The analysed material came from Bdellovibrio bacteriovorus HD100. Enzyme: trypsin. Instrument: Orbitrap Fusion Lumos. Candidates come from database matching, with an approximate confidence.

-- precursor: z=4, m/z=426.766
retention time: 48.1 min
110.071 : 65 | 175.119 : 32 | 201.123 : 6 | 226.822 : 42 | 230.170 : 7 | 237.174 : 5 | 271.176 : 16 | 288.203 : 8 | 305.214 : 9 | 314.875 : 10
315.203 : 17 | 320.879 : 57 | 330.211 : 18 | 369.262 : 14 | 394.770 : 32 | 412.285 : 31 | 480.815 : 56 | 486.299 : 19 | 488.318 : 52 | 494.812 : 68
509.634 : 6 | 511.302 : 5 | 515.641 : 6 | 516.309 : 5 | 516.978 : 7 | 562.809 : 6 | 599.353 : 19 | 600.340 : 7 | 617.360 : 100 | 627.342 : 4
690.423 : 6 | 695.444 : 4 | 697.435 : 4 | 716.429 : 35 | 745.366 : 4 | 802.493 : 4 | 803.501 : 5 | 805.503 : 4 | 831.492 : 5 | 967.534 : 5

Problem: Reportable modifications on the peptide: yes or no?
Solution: Yes, the peptide bears a TMTpro tag on the N-terminus and a TMTpro tag on K1.

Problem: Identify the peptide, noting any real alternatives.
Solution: (+304.21)-K(+304.21)NHVESLLR (prob. 99%)

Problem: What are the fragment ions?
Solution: 617.360 is y5, 494.812 is b3²⁺, 110.071 is imm H, 488.318 is y4, 716.429 is y6, 175.119 is y1, 486.299 is b3-NH3²⁺, 599.353 is y5-H2O, 330.211 is b3³⁺, 271.176 is y2-NH3, 369.262 is b1²⁺, 305.214 is tag ion, 288.203 is y2, 600.340 is y5-NH3, 201.123 is SL internal, 967.534 is y8

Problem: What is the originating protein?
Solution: ABC transporter substrate binding protein (Bd3413, Q6MHX1), residues 254 to 262.

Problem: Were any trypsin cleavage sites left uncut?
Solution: 1, namely after K1.